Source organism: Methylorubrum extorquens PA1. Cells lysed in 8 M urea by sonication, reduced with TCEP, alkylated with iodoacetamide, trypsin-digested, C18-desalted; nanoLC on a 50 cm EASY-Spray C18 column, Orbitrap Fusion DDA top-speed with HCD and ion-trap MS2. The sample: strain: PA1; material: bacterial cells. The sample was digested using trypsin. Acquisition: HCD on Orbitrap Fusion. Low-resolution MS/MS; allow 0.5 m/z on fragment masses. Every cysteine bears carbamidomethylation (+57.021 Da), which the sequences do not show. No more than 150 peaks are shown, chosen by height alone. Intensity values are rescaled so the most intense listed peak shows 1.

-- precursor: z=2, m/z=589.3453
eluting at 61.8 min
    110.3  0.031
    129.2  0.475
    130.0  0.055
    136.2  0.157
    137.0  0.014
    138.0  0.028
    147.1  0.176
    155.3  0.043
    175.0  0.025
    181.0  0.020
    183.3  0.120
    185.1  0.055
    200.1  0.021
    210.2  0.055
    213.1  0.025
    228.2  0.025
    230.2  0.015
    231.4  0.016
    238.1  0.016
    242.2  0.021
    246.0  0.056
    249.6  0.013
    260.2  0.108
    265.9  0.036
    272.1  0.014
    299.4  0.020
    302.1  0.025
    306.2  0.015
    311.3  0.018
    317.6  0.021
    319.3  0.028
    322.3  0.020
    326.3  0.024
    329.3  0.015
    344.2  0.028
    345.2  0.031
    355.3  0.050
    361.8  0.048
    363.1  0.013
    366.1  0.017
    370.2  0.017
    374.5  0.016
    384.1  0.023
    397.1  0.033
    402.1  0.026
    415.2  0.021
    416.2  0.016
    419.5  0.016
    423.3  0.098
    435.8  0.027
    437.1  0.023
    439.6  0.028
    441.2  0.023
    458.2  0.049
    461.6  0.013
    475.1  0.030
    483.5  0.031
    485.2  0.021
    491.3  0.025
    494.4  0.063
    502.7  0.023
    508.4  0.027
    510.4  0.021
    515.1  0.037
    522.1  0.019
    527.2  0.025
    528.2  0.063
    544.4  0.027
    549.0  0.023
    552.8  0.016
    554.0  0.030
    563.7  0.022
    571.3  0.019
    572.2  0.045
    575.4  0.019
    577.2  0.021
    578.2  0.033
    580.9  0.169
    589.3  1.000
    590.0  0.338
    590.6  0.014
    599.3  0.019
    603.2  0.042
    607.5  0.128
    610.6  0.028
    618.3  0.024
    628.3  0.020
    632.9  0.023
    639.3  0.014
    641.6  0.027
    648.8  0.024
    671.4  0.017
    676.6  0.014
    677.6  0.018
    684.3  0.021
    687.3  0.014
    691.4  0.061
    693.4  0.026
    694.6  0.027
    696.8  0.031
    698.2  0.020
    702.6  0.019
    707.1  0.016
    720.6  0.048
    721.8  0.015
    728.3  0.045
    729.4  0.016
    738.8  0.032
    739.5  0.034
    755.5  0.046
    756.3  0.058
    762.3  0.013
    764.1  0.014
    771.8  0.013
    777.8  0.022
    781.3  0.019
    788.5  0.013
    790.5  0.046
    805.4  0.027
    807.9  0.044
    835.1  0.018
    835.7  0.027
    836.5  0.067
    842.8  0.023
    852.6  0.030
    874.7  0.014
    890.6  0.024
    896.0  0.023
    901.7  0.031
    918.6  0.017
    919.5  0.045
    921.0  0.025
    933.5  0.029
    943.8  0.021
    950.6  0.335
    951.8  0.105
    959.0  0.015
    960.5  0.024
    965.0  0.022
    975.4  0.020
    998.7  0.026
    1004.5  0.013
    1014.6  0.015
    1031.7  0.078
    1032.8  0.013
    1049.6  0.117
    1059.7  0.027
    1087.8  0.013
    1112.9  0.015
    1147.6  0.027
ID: KVDDIIAYLK
Reliability: almost certain
Other contenders: none
Elemental formula: C55H92N12O16 | Calculated mass: 1176.6754 Da | Error: +0.5 ppm | Explained intensity: 30% | Order not fixed by the main ion series: none
Peaks accounted for: 129.2 = y(1)-H2O; 136.2 = immonium Y; 147.1 = y(1); 210.2 = b(2)-H2O; 228.2 = b(2); 260.2 = y(2); 326.3 = b(3)-NH3; 423.3 = y(3); 441.2 = b(4)-NH3; 458.2 = b(4); 494.4 = y(4); 571.3 = b(5); 607.5 = y(5); 720.6 = y(6); 755.5 = b(7); 918.6 = b(8); 933.5 = y(8)-NH3; 950.6 = y(8); 1014.6 = b(9)-NH3; 1031.7 = b(9); 1032.8 = b(9) iso1; 1049.6 = y(9)